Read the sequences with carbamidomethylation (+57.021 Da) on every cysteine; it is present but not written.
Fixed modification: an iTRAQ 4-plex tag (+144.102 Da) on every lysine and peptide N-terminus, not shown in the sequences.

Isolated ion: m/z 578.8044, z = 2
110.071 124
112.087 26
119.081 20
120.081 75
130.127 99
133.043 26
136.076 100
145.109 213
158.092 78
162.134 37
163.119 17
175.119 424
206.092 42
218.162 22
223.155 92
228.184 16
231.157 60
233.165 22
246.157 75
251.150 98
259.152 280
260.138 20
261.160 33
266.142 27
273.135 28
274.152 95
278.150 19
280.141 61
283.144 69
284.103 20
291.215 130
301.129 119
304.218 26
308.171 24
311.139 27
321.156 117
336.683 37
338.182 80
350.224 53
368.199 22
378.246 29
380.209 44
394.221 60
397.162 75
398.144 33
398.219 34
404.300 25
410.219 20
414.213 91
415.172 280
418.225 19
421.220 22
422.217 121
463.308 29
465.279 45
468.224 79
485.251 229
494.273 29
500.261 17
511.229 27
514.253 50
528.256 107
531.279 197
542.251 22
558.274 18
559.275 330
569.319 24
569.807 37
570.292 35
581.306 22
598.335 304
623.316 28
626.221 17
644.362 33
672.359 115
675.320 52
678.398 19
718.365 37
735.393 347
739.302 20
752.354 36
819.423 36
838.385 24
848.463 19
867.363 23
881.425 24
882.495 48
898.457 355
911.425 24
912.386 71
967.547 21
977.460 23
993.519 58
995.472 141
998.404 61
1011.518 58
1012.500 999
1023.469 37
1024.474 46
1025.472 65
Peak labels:
imm H: 110.071
imm R-NH3: 112.087
imm F: 120.081
imm Y: 136.076
whole tag: 145.109
y1-NH3+: 158.092
y1+: 175.119
HI-CO internal: 223.155
a1+: 231.157
IF-CO internal: 233.165
HI internal: 251.150
b1+: 259.152
IF internal: 261.160
YH-CO internal: 273.135
FY-CO internal: 283.144
YH internal: 301.129
FY internal: 311.139
y2-NH3+: 321.156
b4++: 336.683
y2+: 338.182
y5++: 368.199
a2+: 394.221
HIF internal: 398.219
b5++: 410.219
YHI internal: 414.213
b2+: 422.217
y3-NH3+: 468.224
y3+: 485.251
a3+: 531.279
b3-NH3+: 542.251
b3+: 559.275
precursor-NH3++: 570.292
y4-NH3+: 581.306
y4+: 598.335
a4+: 644.362
b4+: 672.359
y5-NH3+: 718.365
y5+: 735.393
b5+: 819.423
y6-NH3+: 881.425
y6+: 898.457
Possible identities: {"NYHIFYR": "99%"}
PTMs: only the fixed ones
Calculated monoisotopic mass: 1155.5947 Da
Bonds covered: 6 of 6
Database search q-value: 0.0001
Observed mass: 1155.594 Da
Residues whose order the peaks leave open: none

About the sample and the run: The sample is from Mus musculus. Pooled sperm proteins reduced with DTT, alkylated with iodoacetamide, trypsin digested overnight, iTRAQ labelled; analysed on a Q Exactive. Conditions of this sample: material: sperm; itraq mix: Cmtm4 knockout and wild type. The peptides result from digestion with trypsin. The peptides were measured on Q Exactive.